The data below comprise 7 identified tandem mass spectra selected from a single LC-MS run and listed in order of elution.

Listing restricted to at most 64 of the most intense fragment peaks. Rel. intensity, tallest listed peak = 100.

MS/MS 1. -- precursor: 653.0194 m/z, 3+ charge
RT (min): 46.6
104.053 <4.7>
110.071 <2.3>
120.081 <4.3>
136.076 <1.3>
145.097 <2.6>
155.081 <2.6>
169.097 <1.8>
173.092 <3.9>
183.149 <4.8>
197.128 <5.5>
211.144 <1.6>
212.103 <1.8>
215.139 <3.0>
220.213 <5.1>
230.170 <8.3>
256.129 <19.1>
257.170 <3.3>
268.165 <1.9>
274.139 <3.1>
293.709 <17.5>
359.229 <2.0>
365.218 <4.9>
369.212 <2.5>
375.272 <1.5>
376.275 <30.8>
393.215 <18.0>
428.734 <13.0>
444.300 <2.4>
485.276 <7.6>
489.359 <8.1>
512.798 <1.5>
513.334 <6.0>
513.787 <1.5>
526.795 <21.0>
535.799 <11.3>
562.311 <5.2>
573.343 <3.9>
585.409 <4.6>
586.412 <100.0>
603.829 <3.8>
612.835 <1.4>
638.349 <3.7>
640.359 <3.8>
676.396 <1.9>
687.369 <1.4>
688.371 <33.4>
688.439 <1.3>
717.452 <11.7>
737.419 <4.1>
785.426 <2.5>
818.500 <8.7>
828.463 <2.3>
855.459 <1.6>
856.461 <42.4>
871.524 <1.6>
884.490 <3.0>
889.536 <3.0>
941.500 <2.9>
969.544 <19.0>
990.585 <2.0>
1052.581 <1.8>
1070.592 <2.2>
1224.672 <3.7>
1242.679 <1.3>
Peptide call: [+229.1629]-FFNVFGPNEYHK[+229.1629]
Conf.: probable
Peaks accounted for:
110.071: immonium H
120.081: immonium F
136.076: immonium Y
230.170: tag ion
257.170: y(2)++
376.275: y(1)+
513.334: y(2)+
638.349: b(3)+
676.396: y(3)+
737.419: b(4)+
884.490: b(5)+
941.500: b(6)+

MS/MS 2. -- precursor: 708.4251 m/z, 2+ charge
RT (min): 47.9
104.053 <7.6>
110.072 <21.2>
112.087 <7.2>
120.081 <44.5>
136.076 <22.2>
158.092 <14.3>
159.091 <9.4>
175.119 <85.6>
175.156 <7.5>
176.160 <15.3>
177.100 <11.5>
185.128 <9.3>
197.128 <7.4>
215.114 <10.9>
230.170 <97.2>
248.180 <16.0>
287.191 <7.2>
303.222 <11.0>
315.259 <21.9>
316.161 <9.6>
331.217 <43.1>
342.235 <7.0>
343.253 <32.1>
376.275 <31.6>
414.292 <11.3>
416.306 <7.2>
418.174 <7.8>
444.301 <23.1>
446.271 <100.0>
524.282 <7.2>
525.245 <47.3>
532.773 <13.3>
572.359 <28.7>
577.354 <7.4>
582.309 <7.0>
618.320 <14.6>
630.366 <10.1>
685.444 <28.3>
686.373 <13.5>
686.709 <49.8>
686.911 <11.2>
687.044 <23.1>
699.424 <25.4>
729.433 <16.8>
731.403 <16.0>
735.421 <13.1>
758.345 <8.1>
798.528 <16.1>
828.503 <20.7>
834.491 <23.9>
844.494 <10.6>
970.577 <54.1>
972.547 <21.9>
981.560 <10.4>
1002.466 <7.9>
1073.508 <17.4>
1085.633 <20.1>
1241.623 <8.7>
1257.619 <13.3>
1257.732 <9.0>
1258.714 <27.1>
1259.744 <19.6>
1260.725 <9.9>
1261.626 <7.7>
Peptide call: [+229.1629]-TIQLLGDLTGR
Conf.: confident
Peaks accounted for:
112.087: immonium R-NH3
158.092: y(1)-NH3+
175.119: y(1)+
215.114: y(2)-NH3+
230.170: tag ion
303.222: a(1)+
316.161: y(3)-NH3+
331.217: b(1)+
416.306: a(2)+
444.301: b(2)+
446.271: y(4)+
572.359: b(3)+
618.320: y(6)+
685.444: b(4)+
699.424: precursor-H2O++
731.403: y(7)+
798.528: b(5)+
844.494: y(8)+
970.577: b(7)+
972.547: y(9)+
1085.633: y(10)+

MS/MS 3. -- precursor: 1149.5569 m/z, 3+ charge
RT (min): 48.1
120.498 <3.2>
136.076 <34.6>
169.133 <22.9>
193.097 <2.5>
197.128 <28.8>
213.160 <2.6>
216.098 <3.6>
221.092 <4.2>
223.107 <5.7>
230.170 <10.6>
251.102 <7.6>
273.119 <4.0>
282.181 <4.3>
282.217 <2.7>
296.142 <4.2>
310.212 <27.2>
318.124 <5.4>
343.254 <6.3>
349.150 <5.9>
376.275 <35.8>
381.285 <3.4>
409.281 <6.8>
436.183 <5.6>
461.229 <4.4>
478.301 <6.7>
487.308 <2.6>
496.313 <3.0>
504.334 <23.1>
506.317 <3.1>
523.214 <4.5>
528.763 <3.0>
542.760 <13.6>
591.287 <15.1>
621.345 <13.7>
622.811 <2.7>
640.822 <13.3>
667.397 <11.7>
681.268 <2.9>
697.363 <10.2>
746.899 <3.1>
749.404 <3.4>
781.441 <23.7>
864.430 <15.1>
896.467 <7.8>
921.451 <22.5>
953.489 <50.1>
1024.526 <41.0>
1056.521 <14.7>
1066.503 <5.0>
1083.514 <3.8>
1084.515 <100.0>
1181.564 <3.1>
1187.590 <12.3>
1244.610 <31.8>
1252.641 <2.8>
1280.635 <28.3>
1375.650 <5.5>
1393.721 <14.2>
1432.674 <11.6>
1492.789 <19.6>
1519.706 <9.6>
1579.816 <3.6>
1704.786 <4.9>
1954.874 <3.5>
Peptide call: [+229.1629]-IYDQDGYPVLVSYGQSGMGYAGDNYQK[+229.1629]
Conf.: confident
Peaks accounted for:
136.076: immonium Y
169.133: int. PV-CO
193.097: int. GY-CO
197.128: int. PV
213.160: int. VL
216.098: int. QS
221.092: int. GY
223.107: int. SY-CO
230.170: tag ion
251.102: int. SY
273.119: int. GQS
310.212: int. PVL
343.254: b(1)+
349.150: int. YGQ
376.275: y(1)+
409.281: int. PVLV
436.183: int. SYGQ
487.308: y(2)-NH3+
496.313: int. PVLVS
504.334: y(2)+
506.317: b(2)+
621.345: b(3)+
622.811: y(9)++
667.397: y(3)+
749.404: b(4)+
781.441: y(4)+
864.430: b(5)+
896.467: y(5)+
921.451: b(6)+
953.489: y(6)+
1024.526: y(7)+
1056.521: a(7)+
1066.503: b(7)-H2O+
1084.515: b(7)+
1181.564: b(8)+
1187.590: y(8)+
1244.610: y(9)+
1252.641: a(9)+
1280.635: b(9)+
1375.650: y(10)+
1393.721: b(10)+
1432.674: y(11)+
1492.789: b(11)+
1519.706: y(12)+
1579.816: b(12)+
1704.786: y(14)+
1954.874: y(16)+

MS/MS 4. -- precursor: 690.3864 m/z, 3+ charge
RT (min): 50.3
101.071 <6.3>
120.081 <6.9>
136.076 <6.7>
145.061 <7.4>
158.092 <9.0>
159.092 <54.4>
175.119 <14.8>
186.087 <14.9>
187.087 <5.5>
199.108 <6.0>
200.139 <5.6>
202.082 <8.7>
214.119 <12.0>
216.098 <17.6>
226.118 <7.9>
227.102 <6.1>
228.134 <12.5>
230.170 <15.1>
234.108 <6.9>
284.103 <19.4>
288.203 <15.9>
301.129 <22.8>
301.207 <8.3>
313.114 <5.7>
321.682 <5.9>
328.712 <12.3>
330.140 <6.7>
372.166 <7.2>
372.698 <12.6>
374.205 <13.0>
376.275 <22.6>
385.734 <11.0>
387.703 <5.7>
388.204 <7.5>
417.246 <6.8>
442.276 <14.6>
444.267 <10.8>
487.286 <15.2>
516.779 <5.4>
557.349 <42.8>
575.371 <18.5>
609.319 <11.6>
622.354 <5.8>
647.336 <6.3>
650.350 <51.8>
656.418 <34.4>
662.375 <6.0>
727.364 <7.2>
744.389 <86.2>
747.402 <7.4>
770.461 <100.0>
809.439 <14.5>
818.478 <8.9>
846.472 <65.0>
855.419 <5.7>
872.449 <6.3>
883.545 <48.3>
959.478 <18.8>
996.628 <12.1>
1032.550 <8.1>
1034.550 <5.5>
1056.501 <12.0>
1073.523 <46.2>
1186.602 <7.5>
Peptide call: [+229.1629]-DVLVNLINSQPTEELR
Conf.: confident
Peaks accounted for:
101.071: immonium Q
158.092: y(1)-NH3+
175.119: y(1)+
199.108: int. PT
200.139: int. NL-CO
202.082: int. NS
214.119: int. VN
216.098: int. SQ
226.118: int. QP
228.134: int. NL
230.170: tag ion
288.203: y(2)+
330.140: int. NSQ
372.698: y(6)++
417.246: y(3)+
444.267: b(2)+
557.349: b(3)+
647.336: y(5)+
650.350: y(11)++
656.418: b(4)+
727.364: y(6)-NH3+
744.389: y(6)+
770.461: b(5)+
855.419: y(7)-NH3+
872.449: y(7)+
883.545: b(6)+
959.478: y(8)+
996.628: b(7)+
1056.501: y(9)-NH3+
1073.523: y(9)+
1186.602: y(10)+

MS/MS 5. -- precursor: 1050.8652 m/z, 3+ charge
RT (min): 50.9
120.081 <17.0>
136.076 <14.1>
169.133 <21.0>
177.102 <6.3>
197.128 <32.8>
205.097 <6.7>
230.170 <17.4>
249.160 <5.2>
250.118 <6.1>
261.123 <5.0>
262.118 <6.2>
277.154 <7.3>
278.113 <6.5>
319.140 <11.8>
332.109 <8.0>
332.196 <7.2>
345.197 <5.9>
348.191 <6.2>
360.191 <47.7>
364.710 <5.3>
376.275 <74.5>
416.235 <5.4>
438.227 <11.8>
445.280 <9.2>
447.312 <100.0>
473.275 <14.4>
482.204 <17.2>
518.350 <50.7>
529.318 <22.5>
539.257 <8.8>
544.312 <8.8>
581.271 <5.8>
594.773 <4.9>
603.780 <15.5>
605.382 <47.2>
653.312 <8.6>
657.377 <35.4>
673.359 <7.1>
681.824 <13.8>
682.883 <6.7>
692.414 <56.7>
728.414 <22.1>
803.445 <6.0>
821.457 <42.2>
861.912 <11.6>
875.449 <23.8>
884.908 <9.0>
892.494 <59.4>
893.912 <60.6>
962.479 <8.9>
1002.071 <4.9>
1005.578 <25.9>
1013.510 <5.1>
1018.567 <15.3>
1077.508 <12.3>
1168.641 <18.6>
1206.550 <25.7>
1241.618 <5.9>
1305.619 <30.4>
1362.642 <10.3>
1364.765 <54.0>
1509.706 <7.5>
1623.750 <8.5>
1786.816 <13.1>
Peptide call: [+229.1629]-DALQAM[+15.9949]SDEVGFNYPVYLAESSAAK[+229.1629]
Conf.: confident
Peaks accounted for:
120.081: immonium F
136.076: immonium Y
169.133: int. PV-CO
177.102: int. GF-CO
197.128: int. PV
205.097: int. GF
230.170: tag ion
249.160: int. YL-CO
250.118: int. NY-CO
261.123: int. YP
262.118: int. FN
277.154: int. YL
278.113: int. NY
319.140: int. GFN
332.109: int. SDE
345.197: b(1)+
348.191: int. YLA
360.191: int. YPV
376.275: y(1)+
416.235: b(2)+
447.312: y(2)+
473.275: int. PVYL
482.204: int. GFNY
518.350: y(3)+
529.318: b(3)+
544.312: int. PVYLA
605.382: y(4)+
657.377: b(4)+
673.359: int. PVYLAE
682.883: y(11)++
692.414: y(5)+
728.414: b(5)+
803.445: y(6)-H2O+
821.457: y(6)+
875.449: b(6)+
892.494: y(7)+
962.479: b(7)+
1005.578: y(8)+
1013.510: b(8)-CH4SO+
1077.508: b(8)+
1168.641: y(9)+
1206.550: b(9)+
1241.618: b(10)-CH4SO+
1305.619: b(10)+
1362.642: b(11)+
1364.765: y(11)+
1509.706: b(12)+
1623.750: b(13)+
1786.816: b(14)+

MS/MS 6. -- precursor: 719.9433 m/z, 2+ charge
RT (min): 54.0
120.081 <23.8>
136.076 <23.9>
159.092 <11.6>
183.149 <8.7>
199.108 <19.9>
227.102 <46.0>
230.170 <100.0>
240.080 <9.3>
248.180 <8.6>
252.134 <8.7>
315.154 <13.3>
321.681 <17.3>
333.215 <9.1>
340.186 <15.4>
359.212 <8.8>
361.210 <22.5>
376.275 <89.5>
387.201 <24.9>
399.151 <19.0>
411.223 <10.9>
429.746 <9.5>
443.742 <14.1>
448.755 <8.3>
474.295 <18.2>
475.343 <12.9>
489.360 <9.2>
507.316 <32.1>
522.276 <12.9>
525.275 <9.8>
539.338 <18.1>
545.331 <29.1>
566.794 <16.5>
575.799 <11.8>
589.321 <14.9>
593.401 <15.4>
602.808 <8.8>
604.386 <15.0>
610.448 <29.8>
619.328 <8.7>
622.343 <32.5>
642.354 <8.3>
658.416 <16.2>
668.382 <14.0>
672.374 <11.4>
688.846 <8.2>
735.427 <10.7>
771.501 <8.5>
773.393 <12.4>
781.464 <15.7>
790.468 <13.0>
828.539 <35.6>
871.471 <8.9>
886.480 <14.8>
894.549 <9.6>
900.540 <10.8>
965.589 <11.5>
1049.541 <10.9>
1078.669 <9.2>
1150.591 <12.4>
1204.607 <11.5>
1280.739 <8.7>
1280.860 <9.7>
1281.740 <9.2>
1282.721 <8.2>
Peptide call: [+229.1629]-MLAILEYK[+229.1629]
Conf.: confident
Peaks accounted for:
136.076: immonium Y
230.170: tag ion
333.215: a(1)+
361.210: b(1)+
376.275: y(1)+
474.295: b(2)+
539.338: y(2)+
545.331: b(3)+
658.416: b(4)+
668.382: y(3)+
771.501: b(5)+
781.464: y(4)+
894.549: y(5)+
900.540: b(6)+
965.589: y(6)+
1078.669: y(7)+

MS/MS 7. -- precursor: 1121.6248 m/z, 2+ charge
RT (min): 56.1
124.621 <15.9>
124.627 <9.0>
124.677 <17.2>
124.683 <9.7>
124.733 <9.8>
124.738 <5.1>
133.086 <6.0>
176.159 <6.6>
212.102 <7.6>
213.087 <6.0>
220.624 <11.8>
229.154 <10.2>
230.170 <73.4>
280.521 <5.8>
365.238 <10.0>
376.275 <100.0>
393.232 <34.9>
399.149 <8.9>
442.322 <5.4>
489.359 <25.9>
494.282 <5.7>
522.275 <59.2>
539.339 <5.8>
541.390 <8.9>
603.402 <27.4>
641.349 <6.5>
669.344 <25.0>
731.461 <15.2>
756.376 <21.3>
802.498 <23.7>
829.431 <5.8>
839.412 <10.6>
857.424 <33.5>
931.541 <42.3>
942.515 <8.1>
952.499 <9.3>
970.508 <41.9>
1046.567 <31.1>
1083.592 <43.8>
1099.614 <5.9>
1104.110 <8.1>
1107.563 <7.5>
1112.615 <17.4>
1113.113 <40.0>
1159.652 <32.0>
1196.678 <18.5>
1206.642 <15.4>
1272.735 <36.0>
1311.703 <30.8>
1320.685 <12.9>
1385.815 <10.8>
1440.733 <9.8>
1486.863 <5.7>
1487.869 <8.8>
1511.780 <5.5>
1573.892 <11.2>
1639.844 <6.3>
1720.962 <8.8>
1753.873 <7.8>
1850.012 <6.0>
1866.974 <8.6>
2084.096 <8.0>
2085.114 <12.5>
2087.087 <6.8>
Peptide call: [+229.1629]-YEFSTIILDEAQNIK[+229.1629]
Conf.: confident
Peaks accounted for:
230.170: tag ion
365.238: a(1)+
376.275: y(1)+
393.232: b(1)+
489.359: y(2)+
494.282: a(2)+
522.275: b(2)+
603.402: y(3)+
641.349: a(3)+
669.344: b(3)+
731.461: y(4)+
756.376: b(4)+
802.498: y(5)+
829.431: a(5)+
839.412: b(5)-H2O+
857.424: b(5)+
931.541: y(6)+
942.515: a(6)+
952.499: b(6)-H2O+
970.508: b(6)+
1046.567: y(7)+
1083.592: b(7)+
1112.615: precursor-H2O++
1113.113: precursor-NH3++
1159.652: y(8)+
1196.678: b(8)+
1272.735: y(9)+
1311.703: b(9)+
1385.815: y(10)+
1440.733: b(10)+
1486.863: y(11)+
1487.869: y(11)+ M+1
1511.780: b(11)+
1573.892: y(12)+
1639.844: b(12)+
1720.962: y(13)+
1753.873: b(13)+
1850.012: y(14)+
1866.974: b(14)+

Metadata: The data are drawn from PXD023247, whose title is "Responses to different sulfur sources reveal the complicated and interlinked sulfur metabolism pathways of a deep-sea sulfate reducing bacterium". Material from Oceanidesulfovibrio marinus was analysed. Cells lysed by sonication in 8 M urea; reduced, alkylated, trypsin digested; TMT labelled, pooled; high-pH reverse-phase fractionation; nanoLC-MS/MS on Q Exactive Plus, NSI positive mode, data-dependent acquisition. Sample conditions: run type: fraction series; strain: CS1; material: cells. Enzyme used for proteolysis: trypsin. Instrument = Q Exactive Plus; fragmentation = HCD.